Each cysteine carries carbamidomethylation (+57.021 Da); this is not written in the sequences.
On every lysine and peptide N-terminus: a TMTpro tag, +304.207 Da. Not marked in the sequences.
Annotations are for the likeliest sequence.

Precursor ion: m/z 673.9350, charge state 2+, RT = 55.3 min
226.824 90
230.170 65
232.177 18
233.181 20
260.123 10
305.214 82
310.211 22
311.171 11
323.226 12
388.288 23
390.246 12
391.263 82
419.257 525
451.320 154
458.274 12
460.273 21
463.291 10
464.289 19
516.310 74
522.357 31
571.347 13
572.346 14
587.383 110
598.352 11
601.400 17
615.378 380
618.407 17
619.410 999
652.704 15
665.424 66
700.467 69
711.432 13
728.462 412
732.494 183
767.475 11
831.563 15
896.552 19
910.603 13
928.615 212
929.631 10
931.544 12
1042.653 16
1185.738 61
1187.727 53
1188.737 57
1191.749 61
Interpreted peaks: y1 +K at 451.320; y2 +A at 522.357; y3 +P at 619.410; y4 +I at 732.494; y5 +V at 831.563; y6 +P at 928.615; b1 +N at 419.257; b2 +P at 516.310; b3 +V at 615.378; b4 +I at 728.462; b6 +PA at 896.552; y3-H2O at 601.400; b3-NH3 at 598.352; b4-NH3 at 711.432; a1 at 391.263; a3 at 587.383; a4 at 700.467; parent-NH3 2+ at 665.424; int(PVI) at 310.211; intact tag at 305.214
Leading candidate: NPVIPAK
ID confidence: secure
PTMs: only the fixed ones
Molecular formula: C50[13C]14H109N11[15N]4O15
Precursor error: -1.8 ppm
Cleavages seen: 6 of 6
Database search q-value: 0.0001
Protein: Glutamine--fructose-6-phosphate aminotransferase [isomerizing] (glmS, Q6MHW0)
Protein's organism: Bdellovibrio bacteriovorus
Observed mass: 1345.855 Da
Stretches of unproven order: none

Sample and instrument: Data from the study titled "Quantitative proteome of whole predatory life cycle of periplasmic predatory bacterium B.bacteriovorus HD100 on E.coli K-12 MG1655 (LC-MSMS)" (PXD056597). Species sampled: Bdellovibrio bacteriovorus HD100. Conditions of this sample: strain: HD100 and K-12 MG1655; material: cell pellet; genotype: wild type; medium: Ca/HEPES buffer. Digestion protease: trypsin. Instrument = Orbitrap Fusion Lumos.